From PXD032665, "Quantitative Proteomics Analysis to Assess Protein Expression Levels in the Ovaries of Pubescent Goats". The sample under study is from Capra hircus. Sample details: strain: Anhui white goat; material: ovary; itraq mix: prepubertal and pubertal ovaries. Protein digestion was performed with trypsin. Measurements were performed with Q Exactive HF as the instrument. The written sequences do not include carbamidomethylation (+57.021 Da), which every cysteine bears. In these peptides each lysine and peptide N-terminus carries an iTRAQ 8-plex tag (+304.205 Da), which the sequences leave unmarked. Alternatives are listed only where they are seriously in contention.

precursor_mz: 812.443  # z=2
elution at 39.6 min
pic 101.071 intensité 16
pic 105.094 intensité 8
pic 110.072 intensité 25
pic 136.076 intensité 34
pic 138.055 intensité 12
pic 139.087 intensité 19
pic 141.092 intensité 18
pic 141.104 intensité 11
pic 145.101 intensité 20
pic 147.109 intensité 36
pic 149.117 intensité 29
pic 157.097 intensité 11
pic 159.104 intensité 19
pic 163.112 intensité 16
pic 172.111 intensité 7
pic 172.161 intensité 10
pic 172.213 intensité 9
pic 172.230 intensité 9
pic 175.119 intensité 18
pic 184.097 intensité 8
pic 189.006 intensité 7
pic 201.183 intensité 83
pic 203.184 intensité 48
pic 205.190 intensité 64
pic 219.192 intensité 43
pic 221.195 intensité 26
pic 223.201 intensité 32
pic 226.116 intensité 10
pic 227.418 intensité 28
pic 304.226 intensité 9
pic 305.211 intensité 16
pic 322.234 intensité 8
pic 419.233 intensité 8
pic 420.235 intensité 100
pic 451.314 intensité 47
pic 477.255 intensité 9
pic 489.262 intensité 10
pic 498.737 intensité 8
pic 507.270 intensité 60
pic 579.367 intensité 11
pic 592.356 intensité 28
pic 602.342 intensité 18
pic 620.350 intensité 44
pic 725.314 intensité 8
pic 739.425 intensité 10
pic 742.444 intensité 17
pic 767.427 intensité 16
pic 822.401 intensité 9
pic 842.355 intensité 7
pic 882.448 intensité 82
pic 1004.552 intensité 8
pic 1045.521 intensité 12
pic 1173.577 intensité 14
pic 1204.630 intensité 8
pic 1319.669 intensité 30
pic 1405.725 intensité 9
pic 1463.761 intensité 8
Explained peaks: 451.314 y1, 579.367 y2, 742.444 y3, 1004.552 y5, 1204.630 y7, 420.235 b1, 507.270 b2, 620.350 b3, 767.427 b4, 882.448 b5, 1045.521 b6, 1173.577 b7, 489.262 b2-18, 602.342 b3-18, 592.356 a3, 739.425 a4, 101.071 imm(Q), 136.076 imm(Y), 305.211 cleaved tag
Possible identities: {"DSLFN(+0.98)YQK": "firm"}
PTMs: deamidation on N5; Calculated monoisotopic mass: 1622.8765 Da; Matched intensity: 43%; Backbone bonds with an ion: 7 of 7; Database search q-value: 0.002; Stretches of unproven order: none